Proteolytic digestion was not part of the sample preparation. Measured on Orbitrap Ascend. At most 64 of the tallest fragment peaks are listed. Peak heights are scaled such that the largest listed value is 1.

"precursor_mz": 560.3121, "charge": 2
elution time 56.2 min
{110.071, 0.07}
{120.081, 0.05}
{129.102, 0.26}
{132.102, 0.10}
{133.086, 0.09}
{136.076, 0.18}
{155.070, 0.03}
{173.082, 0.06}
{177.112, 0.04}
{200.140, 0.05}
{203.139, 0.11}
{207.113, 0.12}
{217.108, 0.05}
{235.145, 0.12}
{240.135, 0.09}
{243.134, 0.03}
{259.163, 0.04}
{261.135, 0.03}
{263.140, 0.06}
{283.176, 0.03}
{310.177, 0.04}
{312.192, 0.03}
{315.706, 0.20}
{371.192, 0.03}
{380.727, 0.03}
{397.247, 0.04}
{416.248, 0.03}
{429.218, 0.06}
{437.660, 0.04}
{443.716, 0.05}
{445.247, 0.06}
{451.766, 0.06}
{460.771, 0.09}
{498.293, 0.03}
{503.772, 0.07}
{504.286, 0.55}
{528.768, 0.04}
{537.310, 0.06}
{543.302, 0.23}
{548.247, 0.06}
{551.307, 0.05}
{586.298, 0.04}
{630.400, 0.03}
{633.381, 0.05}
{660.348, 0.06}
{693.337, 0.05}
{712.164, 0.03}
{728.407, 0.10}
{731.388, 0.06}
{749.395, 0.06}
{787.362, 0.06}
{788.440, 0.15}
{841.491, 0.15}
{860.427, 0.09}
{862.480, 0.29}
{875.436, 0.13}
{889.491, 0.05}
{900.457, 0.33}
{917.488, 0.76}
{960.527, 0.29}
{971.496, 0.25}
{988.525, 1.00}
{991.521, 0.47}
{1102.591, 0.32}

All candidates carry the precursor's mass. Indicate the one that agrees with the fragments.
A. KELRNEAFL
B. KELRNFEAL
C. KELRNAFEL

Option B.

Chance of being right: 99%
Peak labels: F immonium (120.081); y1 (132.102); y2 (203.139); b2-H2O (240.135); int EL (243.134); prec-H2O(2+) (551.307); y6-H2O (731.388); y6 (749.395); b6 (788.440); y7 (862.480); a7 (889.491); b7-NH3 (900.457); b7 (917.488); a8 (960.527); b8-NH3 (971.496); b8 (988.525); y8 (991.521)